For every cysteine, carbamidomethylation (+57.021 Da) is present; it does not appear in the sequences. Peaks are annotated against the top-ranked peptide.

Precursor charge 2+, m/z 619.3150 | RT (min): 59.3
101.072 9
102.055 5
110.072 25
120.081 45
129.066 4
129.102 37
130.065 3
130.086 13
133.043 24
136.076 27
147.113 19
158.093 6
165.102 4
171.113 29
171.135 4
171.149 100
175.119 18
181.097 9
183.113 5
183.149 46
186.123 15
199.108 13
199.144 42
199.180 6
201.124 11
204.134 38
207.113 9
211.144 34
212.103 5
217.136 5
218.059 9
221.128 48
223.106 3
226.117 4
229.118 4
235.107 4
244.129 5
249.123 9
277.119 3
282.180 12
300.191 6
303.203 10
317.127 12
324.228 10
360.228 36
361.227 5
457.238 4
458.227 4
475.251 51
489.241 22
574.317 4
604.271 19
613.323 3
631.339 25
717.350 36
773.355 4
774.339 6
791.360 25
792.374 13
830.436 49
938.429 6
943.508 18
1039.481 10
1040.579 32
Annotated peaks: y1 +K at 147.11, y2 +G at 204.13, y3 +V at 303.20, y4 +G at 360.23, y5 +N(deam) at 475.25, y6 +V at 574.32, y7 +G at 631.34, y8 +C at 791.36, y9 +F at 938.43, y10 +T at 1039.48, b2 +VV at 199.14, b3 +T at 300.19, y1-H2O at 129.10, y1-NH3 at 130.09, y2-H2O at 186.12, y5-NH3 at 458.23, y8-NH3 at 774.34, b3-H2O at 282.18, a2 at 171.15, VT-H2O internal at 183.11, VT internal at 201.12, CG internal at 218.06, TF-CO internal at 221.13, TF internal at 249.12, CGV internal at 317.13, immonium F at 120.08, immonium C(cam) at 133.04
Peptide: VVTFCGVN(deam)GVGK (very high, 99%)
Modified residues: deamidation on N8
Molecular formula: C54H88N14O17S
Precursor mass error: -1.5 ppm
Bonds covered: 10 of 11
Observed mass: 1236.615 Da

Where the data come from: The specimen is from Homo sapiens. Sample details: strain: primary human umbilical vein endothelial cells (HUVEC); material: cells; extract: nuclear protein fraction; treatment: untreated control; method: Q Exactive, data-dependent label-free. Fragmentation technique: HCD.